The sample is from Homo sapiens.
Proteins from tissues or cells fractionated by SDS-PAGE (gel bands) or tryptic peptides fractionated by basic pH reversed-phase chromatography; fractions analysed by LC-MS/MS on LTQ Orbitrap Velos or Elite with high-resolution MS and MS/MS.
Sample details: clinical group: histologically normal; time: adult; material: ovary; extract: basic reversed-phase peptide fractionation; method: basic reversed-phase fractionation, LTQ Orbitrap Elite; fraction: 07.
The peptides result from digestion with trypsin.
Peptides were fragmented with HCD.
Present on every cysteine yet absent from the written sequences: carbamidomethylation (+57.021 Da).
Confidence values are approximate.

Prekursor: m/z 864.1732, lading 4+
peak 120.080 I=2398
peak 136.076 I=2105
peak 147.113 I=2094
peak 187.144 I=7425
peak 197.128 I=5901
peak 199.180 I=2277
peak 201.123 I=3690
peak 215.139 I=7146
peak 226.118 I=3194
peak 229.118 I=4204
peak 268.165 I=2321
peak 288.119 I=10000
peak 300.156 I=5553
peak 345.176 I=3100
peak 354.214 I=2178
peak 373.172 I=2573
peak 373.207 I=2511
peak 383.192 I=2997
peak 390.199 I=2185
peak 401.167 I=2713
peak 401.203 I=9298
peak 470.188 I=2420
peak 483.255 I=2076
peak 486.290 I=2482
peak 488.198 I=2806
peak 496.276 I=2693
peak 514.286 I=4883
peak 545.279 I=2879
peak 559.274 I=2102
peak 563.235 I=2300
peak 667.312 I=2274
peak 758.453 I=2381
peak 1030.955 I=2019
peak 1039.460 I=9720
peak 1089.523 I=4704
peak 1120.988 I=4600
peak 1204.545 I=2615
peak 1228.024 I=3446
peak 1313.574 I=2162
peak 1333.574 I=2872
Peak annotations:
m/z 147.11: y(1)
m/z 390.20: y(3)
m/z 758.45: y(6)
m/z 545.28: y(9)++
m/z 667.31: y(11)++
m/z 215.14: b(2)
m/z 401.20: b(4)
m/z 514.29: b(5)
m/z 373.17: y(3)-NH3
m/z 197.13: b(2)-H2O
m/z 268.17: b(3)-H2O
m/z 383.19: b(4)-H2O
m/z 496.28: b(5)-H2O
m/z 187.14: a(2)
m/z 373.21: a(4)
m/z 486.29: a(5)
m/z 201.12: LS internal
m/z 226.12: PQ internal
m/z 229.12: DL internal
m/z 288.12: TAD internal
m/z 300.16: ADL internal
m/z 354.21: PQK internal
m/z 483.26: PQKE internal
m/z 120.08: immonium F
m/z 136.08: immonium Y
Leading candidate: ITADLLSNGIDVYPQKEFDEDSEDRLVNEK via the M+1 peak
Confidence in the match: 60%
Other possibilities: ITADLLSN[Deamidated]GIDVYPQKEFDEDSEDRLVNEK (confidence 25%)
From protein: Septin-9 (SEPTIN9, Q9UHD8); Residues: 461-490; Species: Homo sapiens; Precursor neutral mass: 3452.664 Da (M+1 peak)